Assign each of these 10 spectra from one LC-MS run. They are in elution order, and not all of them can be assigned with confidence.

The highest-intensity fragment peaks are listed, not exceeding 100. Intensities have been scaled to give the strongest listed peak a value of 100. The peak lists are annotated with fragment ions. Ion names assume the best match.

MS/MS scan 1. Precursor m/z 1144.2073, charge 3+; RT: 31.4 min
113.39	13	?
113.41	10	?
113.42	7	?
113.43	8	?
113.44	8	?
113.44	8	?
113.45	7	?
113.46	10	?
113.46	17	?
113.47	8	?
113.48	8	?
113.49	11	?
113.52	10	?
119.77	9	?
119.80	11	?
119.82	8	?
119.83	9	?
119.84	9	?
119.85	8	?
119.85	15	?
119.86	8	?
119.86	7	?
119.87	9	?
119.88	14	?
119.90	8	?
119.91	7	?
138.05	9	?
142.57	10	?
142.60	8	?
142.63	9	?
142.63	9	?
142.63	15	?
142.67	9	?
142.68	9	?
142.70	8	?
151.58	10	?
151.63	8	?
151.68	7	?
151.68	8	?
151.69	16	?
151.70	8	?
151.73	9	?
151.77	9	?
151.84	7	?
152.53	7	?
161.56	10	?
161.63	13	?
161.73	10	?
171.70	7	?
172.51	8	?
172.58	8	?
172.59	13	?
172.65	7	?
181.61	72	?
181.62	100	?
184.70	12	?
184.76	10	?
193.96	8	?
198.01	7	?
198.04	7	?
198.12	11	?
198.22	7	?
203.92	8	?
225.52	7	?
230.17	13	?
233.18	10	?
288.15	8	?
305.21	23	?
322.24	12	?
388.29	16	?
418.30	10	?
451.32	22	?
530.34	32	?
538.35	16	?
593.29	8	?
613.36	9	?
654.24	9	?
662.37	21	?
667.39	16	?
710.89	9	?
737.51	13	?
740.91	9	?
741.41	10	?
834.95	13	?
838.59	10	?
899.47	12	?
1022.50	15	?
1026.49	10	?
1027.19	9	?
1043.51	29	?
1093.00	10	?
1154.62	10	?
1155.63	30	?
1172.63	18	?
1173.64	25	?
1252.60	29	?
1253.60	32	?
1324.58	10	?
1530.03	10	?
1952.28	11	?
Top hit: no confident match

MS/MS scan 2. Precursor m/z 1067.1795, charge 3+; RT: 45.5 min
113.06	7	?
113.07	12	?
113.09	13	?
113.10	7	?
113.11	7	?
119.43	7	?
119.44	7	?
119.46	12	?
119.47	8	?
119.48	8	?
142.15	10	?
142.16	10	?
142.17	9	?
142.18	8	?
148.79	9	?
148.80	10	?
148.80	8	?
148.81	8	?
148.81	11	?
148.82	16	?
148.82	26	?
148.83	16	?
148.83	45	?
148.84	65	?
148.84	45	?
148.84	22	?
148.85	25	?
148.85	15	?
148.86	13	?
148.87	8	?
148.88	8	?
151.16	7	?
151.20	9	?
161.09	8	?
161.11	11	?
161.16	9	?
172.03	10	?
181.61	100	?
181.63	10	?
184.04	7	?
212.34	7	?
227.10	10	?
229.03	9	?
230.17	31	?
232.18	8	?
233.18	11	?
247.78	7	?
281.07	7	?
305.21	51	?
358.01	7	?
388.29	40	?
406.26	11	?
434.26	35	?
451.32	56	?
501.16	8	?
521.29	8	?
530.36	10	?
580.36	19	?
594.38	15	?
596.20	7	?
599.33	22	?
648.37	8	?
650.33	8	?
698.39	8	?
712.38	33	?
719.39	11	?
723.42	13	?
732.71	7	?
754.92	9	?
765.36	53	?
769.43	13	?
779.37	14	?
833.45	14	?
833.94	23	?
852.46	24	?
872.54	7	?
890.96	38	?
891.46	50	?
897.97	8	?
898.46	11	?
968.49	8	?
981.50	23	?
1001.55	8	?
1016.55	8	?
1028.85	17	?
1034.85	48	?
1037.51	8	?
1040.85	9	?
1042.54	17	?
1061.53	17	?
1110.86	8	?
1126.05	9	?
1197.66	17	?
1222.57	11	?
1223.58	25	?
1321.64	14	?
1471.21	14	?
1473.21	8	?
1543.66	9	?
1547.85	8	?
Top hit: no confident match

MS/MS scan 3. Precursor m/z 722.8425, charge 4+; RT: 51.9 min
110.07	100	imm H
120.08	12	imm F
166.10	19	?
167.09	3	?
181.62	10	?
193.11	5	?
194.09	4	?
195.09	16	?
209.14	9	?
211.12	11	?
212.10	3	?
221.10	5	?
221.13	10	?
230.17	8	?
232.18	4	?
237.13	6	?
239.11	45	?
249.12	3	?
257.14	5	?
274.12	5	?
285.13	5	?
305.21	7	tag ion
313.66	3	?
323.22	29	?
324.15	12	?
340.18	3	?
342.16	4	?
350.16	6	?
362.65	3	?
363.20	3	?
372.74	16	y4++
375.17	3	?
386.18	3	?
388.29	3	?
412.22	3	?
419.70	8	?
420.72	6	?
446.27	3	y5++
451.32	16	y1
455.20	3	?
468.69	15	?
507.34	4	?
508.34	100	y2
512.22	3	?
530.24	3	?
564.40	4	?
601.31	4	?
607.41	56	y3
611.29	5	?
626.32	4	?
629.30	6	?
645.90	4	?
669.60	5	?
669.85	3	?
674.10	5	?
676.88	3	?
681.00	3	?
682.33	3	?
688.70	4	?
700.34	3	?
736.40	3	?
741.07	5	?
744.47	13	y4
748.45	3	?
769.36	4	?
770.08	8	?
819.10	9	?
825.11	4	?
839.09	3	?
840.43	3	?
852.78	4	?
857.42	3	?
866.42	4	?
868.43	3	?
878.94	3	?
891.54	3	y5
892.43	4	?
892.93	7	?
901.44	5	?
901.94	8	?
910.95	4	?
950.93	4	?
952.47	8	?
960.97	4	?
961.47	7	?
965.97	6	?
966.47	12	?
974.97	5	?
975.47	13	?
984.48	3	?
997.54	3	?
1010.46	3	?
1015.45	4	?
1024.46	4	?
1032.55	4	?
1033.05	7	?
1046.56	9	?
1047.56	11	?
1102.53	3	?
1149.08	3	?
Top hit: (+304.21)-HTFSGVAS(+79.97)VES(+79.97)SSGEAFHVGK(+304.21)
Conf.: 0.10
Alternatives: (+304.21)-HTFS(+79.97)GVASVES(+79.97)SSGEAFHVGK(+304.21) (0.10); (+304.21)-HTFS(+79.97)GVAS(+79.97)VESSSGEAFHVGK(+304.21) (0.05); (+304.21)-HTFSGVAS(+79.97)VESS(+79.97)SGEAFHVGK(+304.21) (0.05); something else (0.70)
These differ only in where the modification sits.

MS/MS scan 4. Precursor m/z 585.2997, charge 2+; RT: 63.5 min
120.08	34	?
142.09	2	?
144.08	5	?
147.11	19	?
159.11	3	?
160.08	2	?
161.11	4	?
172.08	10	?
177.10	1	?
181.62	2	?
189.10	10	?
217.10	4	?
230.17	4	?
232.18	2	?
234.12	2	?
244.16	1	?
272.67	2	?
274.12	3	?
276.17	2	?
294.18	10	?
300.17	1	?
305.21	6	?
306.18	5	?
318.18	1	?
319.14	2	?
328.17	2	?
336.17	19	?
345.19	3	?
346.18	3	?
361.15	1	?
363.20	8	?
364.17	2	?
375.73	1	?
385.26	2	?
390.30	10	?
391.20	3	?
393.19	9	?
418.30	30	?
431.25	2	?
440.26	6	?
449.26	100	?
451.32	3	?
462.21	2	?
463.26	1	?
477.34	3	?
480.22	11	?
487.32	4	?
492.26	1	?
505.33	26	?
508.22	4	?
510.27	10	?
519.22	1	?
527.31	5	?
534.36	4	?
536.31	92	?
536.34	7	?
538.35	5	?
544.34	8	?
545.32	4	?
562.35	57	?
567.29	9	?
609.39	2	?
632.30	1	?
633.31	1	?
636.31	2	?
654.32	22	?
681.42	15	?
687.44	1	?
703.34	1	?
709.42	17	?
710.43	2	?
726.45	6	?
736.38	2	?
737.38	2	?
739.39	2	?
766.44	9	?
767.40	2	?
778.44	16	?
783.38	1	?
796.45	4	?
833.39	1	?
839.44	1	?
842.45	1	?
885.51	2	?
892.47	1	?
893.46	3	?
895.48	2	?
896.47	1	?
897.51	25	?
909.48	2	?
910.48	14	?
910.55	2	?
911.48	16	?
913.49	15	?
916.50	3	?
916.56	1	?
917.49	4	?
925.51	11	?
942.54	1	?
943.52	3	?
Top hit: unidentified

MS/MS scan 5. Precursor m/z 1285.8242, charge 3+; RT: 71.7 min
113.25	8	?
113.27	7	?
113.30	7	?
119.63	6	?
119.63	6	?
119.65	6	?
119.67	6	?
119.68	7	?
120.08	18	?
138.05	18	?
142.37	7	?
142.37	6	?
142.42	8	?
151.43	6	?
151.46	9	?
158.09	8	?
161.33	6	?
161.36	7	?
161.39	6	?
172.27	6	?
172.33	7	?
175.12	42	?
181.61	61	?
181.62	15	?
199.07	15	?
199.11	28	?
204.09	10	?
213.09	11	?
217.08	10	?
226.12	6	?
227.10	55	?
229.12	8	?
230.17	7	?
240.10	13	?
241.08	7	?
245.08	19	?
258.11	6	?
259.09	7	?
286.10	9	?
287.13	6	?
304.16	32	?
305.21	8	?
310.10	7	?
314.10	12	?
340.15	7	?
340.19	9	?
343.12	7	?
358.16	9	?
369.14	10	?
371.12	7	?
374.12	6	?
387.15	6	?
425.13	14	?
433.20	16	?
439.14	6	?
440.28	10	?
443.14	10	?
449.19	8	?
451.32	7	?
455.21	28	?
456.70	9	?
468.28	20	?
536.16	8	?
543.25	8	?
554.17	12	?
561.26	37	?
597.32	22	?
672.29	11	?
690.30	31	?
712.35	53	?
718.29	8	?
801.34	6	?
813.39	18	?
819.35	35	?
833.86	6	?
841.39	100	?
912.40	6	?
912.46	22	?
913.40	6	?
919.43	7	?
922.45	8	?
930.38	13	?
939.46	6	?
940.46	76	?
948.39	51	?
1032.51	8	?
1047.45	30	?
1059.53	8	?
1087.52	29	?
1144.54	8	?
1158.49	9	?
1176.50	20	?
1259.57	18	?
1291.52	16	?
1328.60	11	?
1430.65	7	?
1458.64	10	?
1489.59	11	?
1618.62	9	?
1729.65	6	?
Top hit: no peptide assigned

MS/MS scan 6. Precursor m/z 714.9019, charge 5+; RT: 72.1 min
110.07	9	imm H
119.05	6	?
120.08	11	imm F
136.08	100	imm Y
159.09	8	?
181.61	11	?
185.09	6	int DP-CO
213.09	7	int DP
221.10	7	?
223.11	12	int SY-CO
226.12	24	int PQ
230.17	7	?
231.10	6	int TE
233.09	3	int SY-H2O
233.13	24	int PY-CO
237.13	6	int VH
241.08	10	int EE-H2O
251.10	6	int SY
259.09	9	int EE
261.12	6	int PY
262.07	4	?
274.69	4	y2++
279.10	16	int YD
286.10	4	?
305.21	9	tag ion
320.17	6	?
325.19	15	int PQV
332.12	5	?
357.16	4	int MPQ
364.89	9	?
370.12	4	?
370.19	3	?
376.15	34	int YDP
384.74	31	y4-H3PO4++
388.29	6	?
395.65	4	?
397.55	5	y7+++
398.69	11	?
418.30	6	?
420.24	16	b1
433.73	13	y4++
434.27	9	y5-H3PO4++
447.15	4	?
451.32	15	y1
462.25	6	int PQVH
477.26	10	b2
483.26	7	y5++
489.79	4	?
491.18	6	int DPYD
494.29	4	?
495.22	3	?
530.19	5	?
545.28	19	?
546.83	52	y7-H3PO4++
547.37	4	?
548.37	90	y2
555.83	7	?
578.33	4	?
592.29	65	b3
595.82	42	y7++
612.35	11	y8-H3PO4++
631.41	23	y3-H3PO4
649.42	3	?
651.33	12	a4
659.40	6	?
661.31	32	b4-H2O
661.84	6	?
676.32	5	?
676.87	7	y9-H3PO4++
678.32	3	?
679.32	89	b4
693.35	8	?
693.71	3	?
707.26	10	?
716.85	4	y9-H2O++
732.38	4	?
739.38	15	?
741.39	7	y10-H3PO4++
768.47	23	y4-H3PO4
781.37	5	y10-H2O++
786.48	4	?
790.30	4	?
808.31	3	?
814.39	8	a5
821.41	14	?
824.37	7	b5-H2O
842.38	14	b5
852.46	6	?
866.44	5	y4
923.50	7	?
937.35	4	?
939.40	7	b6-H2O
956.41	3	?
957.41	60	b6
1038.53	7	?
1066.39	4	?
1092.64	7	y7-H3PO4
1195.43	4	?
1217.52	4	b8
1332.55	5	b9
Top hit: (+304.21)-DGDSYDPYDFS(+79.97)DTEEEMPQVHT(+79.97)PK(+304.21)
Conf.: 0.60
Alternatives: (+304.21)-DGDSYDPYDFSDT(+79.97)EEEMPQVHT(+79.97)PK(+304.21) (0.35)
These differ only in where the modification sits.

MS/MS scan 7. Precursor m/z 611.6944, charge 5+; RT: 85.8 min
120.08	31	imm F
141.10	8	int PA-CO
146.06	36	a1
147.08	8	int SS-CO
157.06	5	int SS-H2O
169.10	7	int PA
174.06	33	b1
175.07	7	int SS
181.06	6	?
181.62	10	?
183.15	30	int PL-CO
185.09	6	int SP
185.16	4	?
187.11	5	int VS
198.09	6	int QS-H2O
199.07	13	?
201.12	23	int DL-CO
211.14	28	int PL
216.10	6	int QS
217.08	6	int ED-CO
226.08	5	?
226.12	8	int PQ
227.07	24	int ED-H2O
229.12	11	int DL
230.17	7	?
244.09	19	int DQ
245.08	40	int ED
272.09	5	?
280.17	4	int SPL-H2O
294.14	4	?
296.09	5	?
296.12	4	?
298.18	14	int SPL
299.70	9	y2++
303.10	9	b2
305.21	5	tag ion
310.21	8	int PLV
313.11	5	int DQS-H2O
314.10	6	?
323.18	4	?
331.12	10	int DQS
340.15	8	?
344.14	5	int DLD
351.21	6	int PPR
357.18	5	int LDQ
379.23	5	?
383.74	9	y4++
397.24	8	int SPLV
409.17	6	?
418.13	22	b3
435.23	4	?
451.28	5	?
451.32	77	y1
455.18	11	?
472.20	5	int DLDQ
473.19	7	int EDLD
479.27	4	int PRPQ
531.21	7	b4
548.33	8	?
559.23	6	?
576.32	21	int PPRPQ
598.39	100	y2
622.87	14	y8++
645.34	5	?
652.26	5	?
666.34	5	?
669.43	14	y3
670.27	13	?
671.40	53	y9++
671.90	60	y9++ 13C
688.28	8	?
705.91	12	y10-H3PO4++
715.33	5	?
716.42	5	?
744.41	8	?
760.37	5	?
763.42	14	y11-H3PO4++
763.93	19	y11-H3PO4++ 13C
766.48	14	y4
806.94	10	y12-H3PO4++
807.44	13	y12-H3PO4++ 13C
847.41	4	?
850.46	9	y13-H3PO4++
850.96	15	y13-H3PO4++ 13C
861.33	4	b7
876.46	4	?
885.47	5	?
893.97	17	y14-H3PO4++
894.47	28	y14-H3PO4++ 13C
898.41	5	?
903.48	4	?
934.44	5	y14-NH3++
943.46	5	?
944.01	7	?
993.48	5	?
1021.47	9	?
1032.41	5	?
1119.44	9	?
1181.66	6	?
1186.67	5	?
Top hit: (+42.01)-MEDLDQSPLVSSSDS(+79.97)PPRPQPAFK(+304.21)
Conf.: 0.99
Mods: acetylation on the N-terminus, phosphorylation on S15 and a TMTpro tag on K24

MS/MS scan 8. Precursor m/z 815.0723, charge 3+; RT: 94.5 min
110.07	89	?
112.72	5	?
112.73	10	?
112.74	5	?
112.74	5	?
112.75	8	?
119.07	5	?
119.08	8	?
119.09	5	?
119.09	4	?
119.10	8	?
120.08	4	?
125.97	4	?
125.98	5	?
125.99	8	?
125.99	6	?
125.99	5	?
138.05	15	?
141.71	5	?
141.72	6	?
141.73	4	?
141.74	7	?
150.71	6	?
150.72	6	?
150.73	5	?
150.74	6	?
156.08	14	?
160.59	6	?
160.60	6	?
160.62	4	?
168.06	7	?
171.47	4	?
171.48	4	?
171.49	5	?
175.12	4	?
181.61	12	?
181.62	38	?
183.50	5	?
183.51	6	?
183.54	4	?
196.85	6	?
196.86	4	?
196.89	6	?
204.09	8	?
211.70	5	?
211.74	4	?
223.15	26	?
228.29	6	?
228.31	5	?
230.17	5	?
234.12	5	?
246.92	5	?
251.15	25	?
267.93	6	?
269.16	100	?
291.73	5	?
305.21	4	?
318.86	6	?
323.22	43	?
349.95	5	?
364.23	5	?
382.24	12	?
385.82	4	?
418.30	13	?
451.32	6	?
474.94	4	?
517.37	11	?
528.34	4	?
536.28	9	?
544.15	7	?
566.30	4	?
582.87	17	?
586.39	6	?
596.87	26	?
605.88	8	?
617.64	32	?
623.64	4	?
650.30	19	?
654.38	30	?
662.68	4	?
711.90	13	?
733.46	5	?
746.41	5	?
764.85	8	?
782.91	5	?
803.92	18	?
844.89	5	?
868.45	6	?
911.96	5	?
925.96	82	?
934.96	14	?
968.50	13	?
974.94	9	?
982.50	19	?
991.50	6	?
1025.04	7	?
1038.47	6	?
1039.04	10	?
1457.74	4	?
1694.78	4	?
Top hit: not identified

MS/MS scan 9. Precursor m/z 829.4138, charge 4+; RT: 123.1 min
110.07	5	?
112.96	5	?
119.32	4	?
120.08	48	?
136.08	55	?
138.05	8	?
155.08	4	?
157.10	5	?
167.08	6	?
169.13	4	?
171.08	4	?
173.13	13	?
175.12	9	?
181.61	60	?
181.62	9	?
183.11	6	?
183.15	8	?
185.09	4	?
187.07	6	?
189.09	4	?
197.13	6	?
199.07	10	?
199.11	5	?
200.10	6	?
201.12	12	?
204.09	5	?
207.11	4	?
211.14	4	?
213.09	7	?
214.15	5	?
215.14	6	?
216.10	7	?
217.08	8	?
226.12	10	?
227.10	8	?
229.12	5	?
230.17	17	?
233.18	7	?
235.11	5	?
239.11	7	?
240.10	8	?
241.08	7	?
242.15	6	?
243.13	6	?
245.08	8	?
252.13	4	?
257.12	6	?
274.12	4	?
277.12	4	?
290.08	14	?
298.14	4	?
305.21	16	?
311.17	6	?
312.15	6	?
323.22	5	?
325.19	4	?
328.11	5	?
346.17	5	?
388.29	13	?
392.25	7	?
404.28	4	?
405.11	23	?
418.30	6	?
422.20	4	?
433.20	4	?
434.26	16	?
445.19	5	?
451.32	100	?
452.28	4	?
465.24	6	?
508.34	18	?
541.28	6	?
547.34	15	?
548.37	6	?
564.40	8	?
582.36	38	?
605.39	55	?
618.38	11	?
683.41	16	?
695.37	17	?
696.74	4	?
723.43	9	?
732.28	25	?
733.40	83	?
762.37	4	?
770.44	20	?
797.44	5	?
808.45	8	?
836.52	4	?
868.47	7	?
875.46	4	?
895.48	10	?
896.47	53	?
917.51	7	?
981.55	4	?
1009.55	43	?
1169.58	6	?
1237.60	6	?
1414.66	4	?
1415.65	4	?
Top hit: none found

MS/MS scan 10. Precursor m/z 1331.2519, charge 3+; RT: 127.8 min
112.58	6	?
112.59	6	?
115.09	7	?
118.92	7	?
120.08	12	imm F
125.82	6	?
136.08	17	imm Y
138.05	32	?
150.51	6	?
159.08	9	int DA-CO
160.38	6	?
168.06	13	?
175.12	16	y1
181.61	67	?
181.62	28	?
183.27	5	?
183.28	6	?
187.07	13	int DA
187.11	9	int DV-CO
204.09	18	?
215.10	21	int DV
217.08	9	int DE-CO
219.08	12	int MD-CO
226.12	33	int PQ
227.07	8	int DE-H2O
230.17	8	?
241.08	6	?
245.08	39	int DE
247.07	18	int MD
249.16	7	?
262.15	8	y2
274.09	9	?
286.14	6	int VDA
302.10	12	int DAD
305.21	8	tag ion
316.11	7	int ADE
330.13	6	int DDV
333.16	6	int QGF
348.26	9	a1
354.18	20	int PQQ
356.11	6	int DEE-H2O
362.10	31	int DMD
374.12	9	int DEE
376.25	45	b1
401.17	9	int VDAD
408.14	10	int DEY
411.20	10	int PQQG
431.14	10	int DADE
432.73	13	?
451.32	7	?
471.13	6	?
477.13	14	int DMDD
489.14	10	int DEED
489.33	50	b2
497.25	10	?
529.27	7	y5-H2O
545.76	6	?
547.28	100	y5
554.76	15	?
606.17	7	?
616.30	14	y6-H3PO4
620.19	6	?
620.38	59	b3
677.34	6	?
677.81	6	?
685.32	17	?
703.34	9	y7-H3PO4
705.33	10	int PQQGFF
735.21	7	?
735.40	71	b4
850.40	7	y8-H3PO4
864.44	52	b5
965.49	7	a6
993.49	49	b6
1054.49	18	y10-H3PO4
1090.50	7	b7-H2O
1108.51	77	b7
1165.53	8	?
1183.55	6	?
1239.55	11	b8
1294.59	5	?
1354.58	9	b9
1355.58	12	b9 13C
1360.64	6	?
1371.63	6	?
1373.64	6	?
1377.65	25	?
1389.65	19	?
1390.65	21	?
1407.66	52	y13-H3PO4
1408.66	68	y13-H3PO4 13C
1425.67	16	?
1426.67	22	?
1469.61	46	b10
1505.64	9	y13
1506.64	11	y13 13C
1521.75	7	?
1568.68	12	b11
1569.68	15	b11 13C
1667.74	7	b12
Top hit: (+304.21)-ALMDEEDMDDVVDADEYLIPQQGFFSS(+79.97)PSTSR
Conf.: 0.95
Mods: a TMTpro tag on the N-terminus and phosphorylation on S27

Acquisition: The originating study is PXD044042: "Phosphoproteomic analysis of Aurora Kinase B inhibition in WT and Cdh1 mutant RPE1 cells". The sample material stems from Homo sapiens. The sample: strain: RPE1; material: cells; tmt mix: wild type and Cdh1 mutant, barasertib and untreated. Digested with trypsin. Tandem mass spectra were obtained on Orbitrap Eclipse by means of HCD fragmentation.